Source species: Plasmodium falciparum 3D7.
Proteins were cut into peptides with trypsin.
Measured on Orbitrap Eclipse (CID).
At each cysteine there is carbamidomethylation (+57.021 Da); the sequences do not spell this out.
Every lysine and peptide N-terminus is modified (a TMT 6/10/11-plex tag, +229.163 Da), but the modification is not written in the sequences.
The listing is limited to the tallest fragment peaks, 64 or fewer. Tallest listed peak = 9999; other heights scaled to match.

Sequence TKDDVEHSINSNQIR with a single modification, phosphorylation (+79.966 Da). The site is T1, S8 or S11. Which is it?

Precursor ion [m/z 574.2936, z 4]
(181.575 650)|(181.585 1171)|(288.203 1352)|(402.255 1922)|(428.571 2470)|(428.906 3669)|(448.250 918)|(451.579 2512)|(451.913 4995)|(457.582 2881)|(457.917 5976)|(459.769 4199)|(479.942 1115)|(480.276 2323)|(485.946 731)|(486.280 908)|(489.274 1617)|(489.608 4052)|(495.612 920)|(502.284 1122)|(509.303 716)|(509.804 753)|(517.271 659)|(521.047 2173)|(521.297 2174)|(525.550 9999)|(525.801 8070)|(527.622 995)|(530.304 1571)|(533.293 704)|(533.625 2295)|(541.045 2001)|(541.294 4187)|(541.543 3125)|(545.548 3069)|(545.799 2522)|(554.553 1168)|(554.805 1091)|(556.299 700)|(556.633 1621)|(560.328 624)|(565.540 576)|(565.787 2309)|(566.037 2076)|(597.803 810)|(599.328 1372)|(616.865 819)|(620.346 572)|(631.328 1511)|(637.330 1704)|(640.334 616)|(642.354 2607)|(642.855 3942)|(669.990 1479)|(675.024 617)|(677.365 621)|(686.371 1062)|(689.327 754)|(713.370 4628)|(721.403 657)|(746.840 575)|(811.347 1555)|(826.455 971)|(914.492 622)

b8^3+ at 457.582, b10^3+ at 533.293 and y6 at 811.347 can be explained by S11 but not by S8. Supporting ion data: b8^3+ at 457.582, b4^2+ at 459.769 and b7^2+ at 642.354. Fit: S11, not T1. Position of the modification: S11. Written out: TKDDVEHSINS[+79.9663]NQIR.

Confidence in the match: 0.99
Peak assignments: y2 = 288.20, y4 = 530.30, y6 = 811.35, b3^2+ = 402.26, b4^2+ = 459.77, b5^2+ = 509.30, b7^2+ = 642.35, b7^3+ = 428.57, b8^3+ = 457.58, b10^3+ = 533.29, y5-H3PO4 = 599.33, y6-H3PO4 = 713.37, y7-H3PO4 = 826.46, b7^3+ iso1 = 428.91, b5^2+ iso1 = 509.80, b7^2+ iso1 = 642.86